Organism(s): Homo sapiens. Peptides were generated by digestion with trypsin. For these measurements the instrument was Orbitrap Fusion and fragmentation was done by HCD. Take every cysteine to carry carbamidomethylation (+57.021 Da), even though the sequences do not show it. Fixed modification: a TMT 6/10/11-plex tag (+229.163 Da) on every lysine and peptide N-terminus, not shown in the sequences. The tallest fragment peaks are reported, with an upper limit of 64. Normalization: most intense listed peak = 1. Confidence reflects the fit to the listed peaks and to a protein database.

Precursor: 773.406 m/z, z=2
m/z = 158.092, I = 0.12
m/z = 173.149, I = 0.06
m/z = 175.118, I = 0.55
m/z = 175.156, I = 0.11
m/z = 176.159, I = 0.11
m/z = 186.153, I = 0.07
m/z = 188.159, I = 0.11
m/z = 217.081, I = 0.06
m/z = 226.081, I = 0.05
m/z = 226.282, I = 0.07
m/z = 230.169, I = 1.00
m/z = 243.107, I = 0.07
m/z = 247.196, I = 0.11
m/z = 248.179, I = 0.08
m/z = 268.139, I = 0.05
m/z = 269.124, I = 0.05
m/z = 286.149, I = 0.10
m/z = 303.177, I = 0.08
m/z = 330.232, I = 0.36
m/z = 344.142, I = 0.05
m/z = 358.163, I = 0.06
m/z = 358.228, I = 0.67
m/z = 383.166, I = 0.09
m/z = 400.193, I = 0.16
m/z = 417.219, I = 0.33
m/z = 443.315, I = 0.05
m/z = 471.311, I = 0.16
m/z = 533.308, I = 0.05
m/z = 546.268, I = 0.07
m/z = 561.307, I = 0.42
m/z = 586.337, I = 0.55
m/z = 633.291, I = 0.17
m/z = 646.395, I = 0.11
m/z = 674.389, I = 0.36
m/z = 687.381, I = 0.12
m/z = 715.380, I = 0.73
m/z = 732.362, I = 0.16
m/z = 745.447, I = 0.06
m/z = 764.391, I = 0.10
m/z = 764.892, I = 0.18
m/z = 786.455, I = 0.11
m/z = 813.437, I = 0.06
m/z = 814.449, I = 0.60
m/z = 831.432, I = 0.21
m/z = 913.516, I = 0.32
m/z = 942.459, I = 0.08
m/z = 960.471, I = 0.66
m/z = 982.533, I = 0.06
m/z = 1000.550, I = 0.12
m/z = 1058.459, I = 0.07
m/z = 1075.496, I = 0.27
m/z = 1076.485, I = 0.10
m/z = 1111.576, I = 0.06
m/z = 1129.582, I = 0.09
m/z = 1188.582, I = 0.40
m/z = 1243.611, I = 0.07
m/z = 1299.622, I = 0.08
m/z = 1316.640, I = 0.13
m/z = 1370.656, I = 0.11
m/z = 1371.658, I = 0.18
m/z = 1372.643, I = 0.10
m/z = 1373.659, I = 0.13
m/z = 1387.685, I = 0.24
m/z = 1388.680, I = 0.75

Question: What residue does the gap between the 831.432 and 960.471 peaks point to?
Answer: A gap of 129.039 fits glutamate (E), residue mass 129.043.

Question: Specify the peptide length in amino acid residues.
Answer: Residue count: 11.

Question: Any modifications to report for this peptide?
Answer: No reportable modification.

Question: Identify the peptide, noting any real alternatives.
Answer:
- QLDEVVSENQR - 99%

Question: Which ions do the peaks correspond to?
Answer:
230.169: whole tag
715.380: b4
358.228: b1
960.471: y8
814.449: b5
586.337: b3
175.118: y1
1188.582: y10
330.232: a1
417.219: y3
913.516: b6
1075.496: y9
831.432: y7
764.892: precursor-NH3++
633.291: y5
471.311: b2
400.193: y3-NH3
732.362: y6
158.092: y1-NH3
1000.550: b7
687.381: a4
786.455: a5
286.149: y2-NH3
1129.582: b8
942.459: y8-H2O
303.177: y2
243.107: int. NQ
217.081: int. SE
982.533: b7-H2O
358.163: int. LDE
1111.576: b8-H2O
344.142: int. DEV
443.315: a2